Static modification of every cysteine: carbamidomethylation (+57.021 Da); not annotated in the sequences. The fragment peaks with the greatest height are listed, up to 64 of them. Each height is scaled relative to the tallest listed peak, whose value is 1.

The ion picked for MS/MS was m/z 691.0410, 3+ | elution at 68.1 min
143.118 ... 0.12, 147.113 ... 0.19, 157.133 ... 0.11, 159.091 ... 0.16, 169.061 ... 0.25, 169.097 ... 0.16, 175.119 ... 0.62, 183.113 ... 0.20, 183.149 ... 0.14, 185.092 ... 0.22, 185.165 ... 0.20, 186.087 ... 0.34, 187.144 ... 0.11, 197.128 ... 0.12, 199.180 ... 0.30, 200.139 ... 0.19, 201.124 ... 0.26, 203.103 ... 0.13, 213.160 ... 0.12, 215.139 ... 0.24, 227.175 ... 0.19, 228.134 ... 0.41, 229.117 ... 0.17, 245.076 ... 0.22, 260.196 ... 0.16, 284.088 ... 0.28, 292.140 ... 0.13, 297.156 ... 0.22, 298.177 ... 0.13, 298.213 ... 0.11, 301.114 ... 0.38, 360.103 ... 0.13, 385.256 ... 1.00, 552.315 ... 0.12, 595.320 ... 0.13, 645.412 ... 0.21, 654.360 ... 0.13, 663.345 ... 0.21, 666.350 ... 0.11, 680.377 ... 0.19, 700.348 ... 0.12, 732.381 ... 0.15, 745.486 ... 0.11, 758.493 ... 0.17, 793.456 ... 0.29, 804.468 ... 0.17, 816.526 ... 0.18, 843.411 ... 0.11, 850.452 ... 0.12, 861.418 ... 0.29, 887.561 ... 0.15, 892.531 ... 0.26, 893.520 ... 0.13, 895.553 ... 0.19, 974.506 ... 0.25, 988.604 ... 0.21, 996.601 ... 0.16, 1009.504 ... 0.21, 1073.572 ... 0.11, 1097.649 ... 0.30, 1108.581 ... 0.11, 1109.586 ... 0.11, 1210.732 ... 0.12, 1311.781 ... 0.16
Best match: GQDYPAQTLTTHLFIPLR
Match confidence: 0.99
PTMs: none | Elemental formula: C95H147N25O27 | Calculated mass: 2070.0898 Da | Explained intensity: 35% | Bond coverage: 12 of 17 | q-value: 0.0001 | Protein match: HTH-type transcriptional regulator MlrA (mlrA, P33358) | Residues: 108-125 | Taxon: Escherichia coli | Residues whose order the peaks leave open: G1-Q2, P5-Q7, F14-I15, P16-L17
Annotated peaks:
ion	m/z
y3	385.256
y1	175.119
b3	301.114
b2	186.087
y9	1097.649
b3-NH3	284.088
b2-NH3	169.061
int. PAQ	297.156
y5	645.412
y7	895.553
y6	758.493
y14(2+)	804.468
y11	1311.781
y8	996.601
y10	1210.732

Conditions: This sample is of Escherichia coli origin. The digesting enzyme was trypsin. Precursors were fragmented using HCD; instrument: Q Exactive.